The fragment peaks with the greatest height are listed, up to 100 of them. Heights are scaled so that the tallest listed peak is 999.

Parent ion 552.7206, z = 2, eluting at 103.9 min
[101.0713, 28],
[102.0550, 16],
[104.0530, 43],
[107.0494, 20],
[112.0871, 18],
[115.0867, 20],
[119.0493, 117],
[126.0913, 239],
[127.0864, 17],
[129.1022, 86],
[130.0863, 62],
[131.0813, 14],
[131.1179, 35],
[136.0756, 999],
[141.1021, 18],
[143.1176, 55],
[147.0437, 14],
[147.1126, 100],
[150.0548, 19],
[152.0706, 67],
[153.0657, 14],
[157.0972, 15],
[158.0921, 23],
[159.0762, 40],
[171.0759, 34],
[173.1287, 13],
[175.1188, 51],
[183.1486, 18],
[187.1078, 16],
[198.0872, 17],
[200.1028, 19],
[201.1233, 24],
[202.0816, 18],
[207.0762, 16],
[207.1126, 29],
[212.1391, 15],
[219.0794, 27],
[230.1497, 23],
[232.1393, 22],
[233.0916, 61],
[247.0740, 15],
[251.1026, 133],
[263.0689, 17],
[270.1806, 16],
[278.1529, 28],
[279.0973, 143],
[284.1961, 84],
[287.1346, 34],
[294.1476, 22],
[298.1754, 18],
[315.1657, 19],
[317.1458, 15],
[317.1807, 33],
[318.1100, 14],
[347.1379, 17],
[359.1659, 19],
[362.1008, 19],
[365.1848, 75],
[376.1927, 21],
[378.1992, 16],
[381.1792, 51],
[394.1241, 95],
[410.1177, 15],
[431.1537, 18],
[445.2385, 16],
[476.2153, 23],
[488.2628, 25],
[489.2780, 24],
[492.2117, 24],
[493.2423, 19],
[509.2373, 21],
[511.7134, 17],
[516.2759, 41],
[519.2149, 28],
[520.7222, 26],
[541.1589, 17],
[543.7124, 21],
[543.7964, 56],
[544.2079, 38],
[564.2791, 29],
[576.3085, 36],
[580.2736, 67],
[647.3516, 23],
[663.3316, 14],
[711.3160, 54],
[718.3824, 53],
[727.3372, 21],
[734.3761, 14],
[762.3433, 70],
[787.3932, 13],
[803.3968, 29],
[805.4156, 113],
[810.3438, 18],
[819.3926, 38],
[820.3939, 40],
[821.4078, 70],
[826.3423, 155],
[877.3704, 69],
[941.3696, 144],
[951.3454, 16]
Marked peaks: y1 = 147.1126, y2 = 278.1529, y3 = 365.1848, y4 = 493.2423, y5 = 564.2791, y6 = 711.3160, y7 = 826.3423, y8 = 941.3696, b2 = 279.0973, b3 = 394.1241, b4 = 541.1589, y1-H2O = 129.1022, y1-NH3 = 130.0863, y4-NH3 = 476.2153, y7-CH4SO = 762.3433, y8-CH4SO = 877.3704, a2 = 251.1026, precursor-CH4SO²⁺ = 520.7222, precursor-H2O²⁺ = 543.7124, precursor-NH3²⁺ = 544.2079, int. AQ = 200.1028, int. M[Oxidation]A = 219.0794, int. DM[Oxidation] = 263.0689, int. AQS = 287.1346, int. M[Oxidation]AQ = 347.1379, Q immonium = 101.0713, M immonium = 104.0530, Y immonium = 136.0756
Putative peptide: YDDM[Oxidation]AQSMK
Probability correct: 50%
Not ruled out: YDDMAQSM[Oxidation]K (50%)
The fragments leave the site open.
Neutral mass: 1103.427 Da

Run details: Derived from Brugia malayi. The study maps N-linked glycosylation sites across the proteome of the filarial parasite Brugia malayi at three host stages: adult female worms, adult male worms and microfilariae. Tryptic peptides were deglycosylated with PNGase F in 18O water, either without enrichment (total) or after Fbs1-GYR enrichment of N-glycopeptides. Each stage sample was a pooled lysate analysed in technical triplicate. For digestion, trypsin was used. Analysis was carried out on Q Exactive.